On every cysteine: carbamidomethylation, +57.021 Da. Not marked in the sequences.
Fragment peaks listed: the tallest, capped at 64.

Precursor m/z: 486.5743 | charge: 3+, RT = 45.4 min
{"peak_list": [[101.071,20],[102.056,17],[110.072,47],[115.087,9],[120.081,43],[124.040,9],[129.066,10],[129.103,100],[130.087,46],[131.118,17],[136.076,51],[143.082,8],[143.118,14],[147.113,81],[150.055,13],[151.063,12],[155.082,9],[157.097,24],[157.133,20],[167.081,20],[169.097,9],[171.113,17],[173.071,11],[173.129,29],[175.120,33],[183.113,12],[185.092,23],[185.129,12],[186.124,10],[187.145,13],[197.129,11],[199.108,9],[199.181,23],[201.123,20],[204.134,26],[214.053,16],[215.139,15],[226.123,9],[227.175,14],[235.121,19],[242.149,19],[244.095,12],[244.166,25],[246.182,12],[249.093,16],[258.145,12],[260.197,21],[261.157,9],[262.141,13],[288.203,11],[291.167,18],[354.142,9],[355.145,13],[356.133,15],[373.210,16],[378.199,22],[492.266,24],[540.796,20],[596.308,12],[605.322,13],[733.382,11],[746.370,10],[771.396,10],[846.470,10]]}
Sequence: TM[+15.9949]EPHLQNLSSGK [confident]
Mods: oxidation on M2
Explained intensity: 41%
Backbone bonds with an ion: 10 of 12
Protein: Protein CLASP-2 (cls-2, P32744)
Position in protein: 988-1000
Residues whose order the peaks leave open: T1-M2, N8-L9
Fragment ions:
* 101.071 = imm. Q
* 102.056 = imm. E
* 110.072 = imm. H
* 129.103 = y1-H2O
* 130.087 = y1-NH3
* 147.113 = y1
* 185.092 = b2-CH4SO
* 186.124 = y2-H2O
* 204.134 = y2
* 249.093 = b2
* 291.167 = y3
* 378.199 = y4
* 492.266 = y9++
* 540.796 = y10++
* 596.308 = y11-H2O++
* 605.322 = y6
* 733.382 = y7
* 846.470 = y8

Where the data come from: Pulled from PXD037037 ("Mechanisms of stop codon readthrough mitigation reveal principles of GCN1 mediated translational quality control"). Species listed for the study: Caenorhabditis elegans and Homo sapiens. The protease used was trypsin. Instrument = Q Exactive HF; fragmentation = HCD.